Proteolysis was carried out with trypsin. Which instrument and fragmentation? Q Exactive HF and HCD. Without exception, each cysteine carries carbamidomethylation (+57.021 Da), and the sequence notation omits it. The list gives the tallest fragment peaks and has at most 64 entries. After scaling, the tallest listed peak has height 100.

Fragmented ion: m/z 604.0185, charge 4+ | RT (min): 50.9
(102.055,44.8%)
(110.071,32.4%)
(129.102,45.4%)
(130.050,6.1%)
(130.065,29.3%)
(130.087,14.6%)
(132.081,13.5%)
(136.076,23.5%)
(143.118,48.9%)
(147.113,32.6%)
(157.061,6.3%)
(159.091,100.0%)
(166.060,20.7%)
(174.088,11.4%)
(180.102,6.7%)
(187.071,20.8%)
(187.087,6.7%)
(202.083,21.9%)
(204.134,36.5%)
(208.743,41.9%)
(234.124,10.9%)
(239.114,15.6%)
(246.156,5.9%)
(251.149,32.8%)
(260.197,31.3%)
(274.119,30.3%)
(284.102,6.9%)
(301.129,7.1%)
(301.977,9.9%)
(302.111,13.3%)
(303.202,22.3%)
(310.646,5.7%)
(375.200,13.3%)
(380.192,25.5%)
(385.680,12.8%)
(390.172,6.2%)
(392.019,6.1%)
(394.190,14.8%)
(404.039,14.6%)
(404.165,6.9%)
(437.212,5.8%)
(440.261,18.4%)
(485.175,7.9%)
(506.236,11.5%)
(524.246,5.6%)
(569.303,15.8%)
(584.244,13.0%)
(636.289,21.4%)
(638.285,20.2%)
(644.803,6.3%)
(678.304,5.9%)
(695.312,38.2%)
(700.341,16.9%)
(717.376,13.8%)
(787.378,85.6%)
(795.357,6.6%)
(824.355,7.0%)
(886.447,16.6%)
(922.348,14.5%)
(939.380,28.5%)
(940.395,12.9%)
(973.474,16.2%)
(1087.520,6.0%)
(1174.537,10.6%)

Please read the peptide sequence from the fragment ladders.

The precursor appears at m/z 604.0185 with charge 4+; its neutral mass is 2412.045 Da.

The y series is read from the C-terminus and starts from water plus a proton (19.018):
y1 147.113: +128.095 = K
y2 204.134: +57.021 = G
y3 303.202: +99.068 = V
y4 440.261: +137.059 = H
y5 569.303: +129.042 = E
y6 700.341: +131.038 = M
y7 787.378: +87.037 = S
y8 886.447: +99.069 = V
y9 973.474: +87.027 = S
y10 1087.520: +114.046 = N
y11 1174.537: +87.017 = S
From: last y ion; to: whole peptide (MH+); difference: 1238.52 = an unresolved gap

b series | from N-terminus | start H+ (1.007):
b2 251.149: +250.142 = possibly H + L/I
b3 380.192: +129.043 = E
b4 437.212: +57.020 = G
b5 524.246: +87.034 = S
b6 638.285: +114.039 = N
b7 695.312: +57.027 = G
b8 824.355: +129.043 = E
b9 939.380: +115.025 = D

The complement of y 1174.537 lies 300.14 from b 939.380: an unresolved gap

Putting the steps together: [250.142 Da]EGSNGED[300.14 Da]SNSVSMEHVGK. This is not a full sequence.

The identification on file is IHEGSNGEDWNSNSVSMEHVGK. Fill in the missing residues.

The gap of 250.142 is IH, calculated 250.143.
The gap of 300.14 is WN, calculated 300.122.
Calculated mass 2412.040 Da; observed 2412.045 Da.

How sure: 0.99
Identified fragments:
Imm-W	159.09
y7	787.38
y1-H2O	129.10
Imm-E	102.06
b7	695.31
y2	204.13
b2	251.15
y1	147.11
Imm-H	110.07
int(DW-CO)	274.12
b9	939.38
b3	380.19
y3	303.20
int(SN)	202.08
y12-NH3^2+	636.29
int(EG)	187.07
b6	638.29
y4	440.26
y6	700.34
y8	886.45
y9	973.47
y5	569.30
y7^2+	394.19
y1-NH3	130.09
b9-NH3	922.35
int(DW)	302.11
y7-NH3^2+	385.68
b5-H2O	506.24
int(SN-CO)	174.09
y6^3+	234.12
y11	1174.54
int(WN)	301.13
b8	824.36
b8-NH3^2+	404.17
y14^2+	795.36
y12^2+	644.80
y10	1087.52
b4	437.21
b6-H2O^2+	310.65
b5	524.25